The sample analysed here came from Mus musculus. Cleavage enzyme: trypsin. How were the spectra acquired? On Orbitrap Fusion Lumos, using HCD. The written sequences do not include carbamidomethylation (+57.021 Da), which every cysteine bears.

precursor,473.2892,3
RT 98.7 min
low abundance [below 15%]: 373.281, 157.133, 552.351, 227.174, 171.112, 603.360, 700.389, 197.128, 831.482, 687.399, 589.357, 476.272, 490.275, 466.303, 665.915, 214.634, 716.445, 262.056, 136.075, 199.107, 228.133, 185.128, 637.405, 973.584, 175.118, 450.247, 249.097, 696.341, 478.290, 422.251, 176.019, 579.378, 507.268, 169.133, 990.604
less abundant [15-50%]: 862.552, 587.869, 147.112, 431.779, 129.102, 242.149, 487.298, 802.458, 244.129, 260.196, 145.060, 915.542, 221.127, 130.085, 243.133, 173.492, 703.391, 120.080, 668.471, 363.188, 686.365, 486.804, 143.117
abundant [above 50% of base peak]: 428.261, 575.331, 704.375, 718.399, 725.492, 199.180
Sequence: SGVALQHGPVVLLK, almost certain
Modified residues: none; Molecular formula: C65H112N18O17; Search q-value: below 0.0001; From protein: Epididymis-specific alpha-mannosidase (Man2b2, O54782); Protein positions: 848-861; Residues the ladder does not order: P9-V11
Fragment ions: 147.11 (y1); 260.20 (y2); 373.28 (y3); 668.47 (y6); 725.49 (y7); 862.55 (y8); 431.78 (y8^2); 990.60 (y9); 552.35 (y10^2); 587.87 (y11^2); 637.41 (y12^2); 665.92 (y13^2); 145.06 (b2); 244.13 (b3); 129.10 (y1-H2O); 130.09 (y1-NH3); 973.58 (y9-NH3); 487.30 (y9-NH3^2); 228.13 (int GVA); 450.25 (int ALQH)
Probably co-isolated: LIEILSEK [z=2] - 227.17 (b2); 363.19 (y3); 476.27 (y4); 589.36 (y5); 718.40 (y6); 831.48 (y7)